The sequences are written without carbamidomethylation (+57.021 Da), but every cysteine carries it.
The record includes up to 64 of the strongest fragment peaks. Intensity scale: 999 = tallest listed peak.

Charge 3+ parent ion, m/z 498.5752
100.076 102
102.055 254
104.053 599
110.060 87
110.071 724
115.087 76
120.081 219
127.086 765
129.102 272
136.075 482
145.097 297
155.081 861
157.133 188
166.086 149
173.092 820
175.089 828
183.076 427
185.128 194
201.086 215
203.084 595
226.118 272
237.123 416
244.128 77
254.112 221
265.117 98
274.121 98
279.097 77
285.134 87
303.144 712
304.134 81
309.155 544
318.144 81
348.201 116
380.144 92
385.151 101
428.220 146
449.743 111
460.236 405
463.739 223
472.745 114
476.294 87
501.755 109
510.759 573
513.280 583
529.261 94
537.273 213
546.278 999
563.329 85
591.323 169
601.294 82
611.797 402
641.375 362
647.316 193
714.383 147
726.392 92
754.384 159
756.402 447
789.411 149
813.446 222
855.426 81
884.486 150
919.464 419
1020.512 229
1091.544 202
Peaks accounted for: 166.086 = y1 | 303.144 = y2 | 513.280 = y4 | 641.375 = y5 | 756.402 = y6 | 919.464 = y7 | 460.236 = y7(2+) | 1020.512 = y8 | 510.759 = y8(2+) | 1091.544 = y9 | 546.278 = y9(2+) | 611.797 = y10(2+) | 647.316 = y11(2+) | 201.086 = b2 | 285.134 = y2-18 | 501.755 = y8-18(2+) | 537.273 = y9-18(2+) | 183.076 = b2-18 | 254.112 = b3-18 | 385.151 = b4-18 | 102.055 = a1 | 173.092 = a2 | 244.128 = a3 | 175.089 = int AM-28 | 203.084 = int AM | 237.123 = int TY-28 | 265.117 = int TY | 274.121 = int AAM | 279.097 = int YD | 304.134 = int MAT | 348.201 = int PIH | 380.144 = int TYD | 476.294 = int KPIH | 104.053 = immonium M | 110.071 = immonium H | 120.081 = immonium F | 136.075 = immonium Y
Likeliest peptide: EAAMATYDKPIHF
Reliability: 99%
Modifications: none; Formula: C68H100N16O20S; Precursor mass error: +1.1 ppm; Share of listed intensity explained: 69%; Bonds covered: 10 of 12; Source protein: Dihydrolipoyl dehydrogenase (AXG93_2015s1160, A0A176W2X0); Residues whose order the peaks leave open: E1-A2, P10-I11
Likely co-fragmented peptide: LAVLQYYK, charge 2, m/z 499.29; its peaks: 185.128 = b2 | 601.294 = y4 | 714.383 = y5 | 813.446 = y6 | 884.486 = y7

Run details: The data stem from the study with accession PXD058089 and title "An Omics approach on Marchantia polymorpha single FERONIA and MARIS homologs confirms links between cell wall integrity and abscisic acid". The sample comes from Marchantia polymorpha. Experimental condition: run type: fraction series; material: thallus with rhizoids; pooled conditions: Tak-1, Tak-2, Mpfer-1, Mpmri-1; extract: strong cation exchange fractionation; fraction: SCX fraction 8. Proteolysis: trypsin. The instrument in this experiment was Q Exactive Plus; ions were fragmented by HCD.